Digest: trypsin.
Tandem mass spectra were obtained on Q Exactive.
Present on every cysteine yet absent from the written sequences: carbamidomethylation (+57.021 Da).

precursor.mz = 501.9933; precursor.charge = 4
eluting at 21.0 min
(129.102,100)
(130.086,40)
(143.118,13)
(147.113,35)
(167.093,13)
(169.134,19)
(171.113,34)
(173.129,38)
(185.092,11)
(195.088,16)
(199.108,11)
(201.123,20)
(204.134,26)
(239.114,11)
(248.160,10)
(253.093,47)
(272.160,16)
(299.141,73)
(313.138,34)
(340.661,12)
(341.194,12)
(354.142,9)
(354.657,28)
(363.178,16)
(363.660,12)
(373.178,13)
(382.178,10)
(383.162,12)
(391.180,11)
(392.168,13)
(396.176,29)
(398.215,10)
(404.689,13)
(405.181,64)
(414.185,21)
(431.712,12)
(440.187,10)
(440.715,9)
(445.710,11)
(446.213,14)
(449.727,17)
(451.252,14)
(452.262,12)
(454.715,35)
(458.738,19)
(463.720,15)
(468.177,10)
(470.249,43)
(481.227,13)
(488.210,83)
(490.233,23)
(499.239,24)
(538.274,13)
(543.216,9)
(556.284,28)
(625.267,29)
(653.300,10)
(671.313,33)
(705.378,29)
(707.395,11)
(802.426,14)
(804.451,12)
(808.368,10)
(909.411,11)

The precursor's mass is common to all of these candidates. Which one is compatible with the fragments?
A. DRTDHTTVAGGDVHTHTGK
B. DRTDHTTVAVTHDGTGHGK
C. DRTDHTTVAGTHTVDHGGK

Option B, DRTDHTTVAVTHDGTGHGK.

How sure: 99%
Peak identities: [(129.102, "y(1)-H2O"), (130.086, "y(1)-NH3"), (143.118, "internal VA-CO"), (147.113, "y(1)"), (167.093, "y(5)+++"), (171.113, "internal VA"), (173.129, "internal TV-CO"), (195.088, "internal GH"), (201.123, "internal TV"), (204.134, "y(2)"), (239.114, "internal HT"), (253.093, "internal DH"), (272.160, "internal TVA"), (313.138, "b(5)++"), (341.194, "y(3)"), (354.142, "internal TDH"), (354.657, "b(6)-H2O++"), (363.660, "b(6)++"), (373.178, "b(3)"), (396.176, "y(8)-NH3++"), (398.215, "y(4)"), (404.689, "y(8)++"), (405.181, "b(7)-H2O++"), (414.185, "b(7)++"), (446.213, "y(9)-H2O++"), (454.715, "b(8)-H2O++"), (463.720, "b(8)++"), (488.210, "b(4)"), (490.233, "b(9)-H2O++"), (499.239, "b(9)++"), (538.274, "y(6)-H2O"), (556.284, "y(6)"), (625.267, "b(5)"), (653.300, "y(7)-H2O"), (671.313, "y(7)"), (808.368, "y(8)"), (909.411, "y(9)")]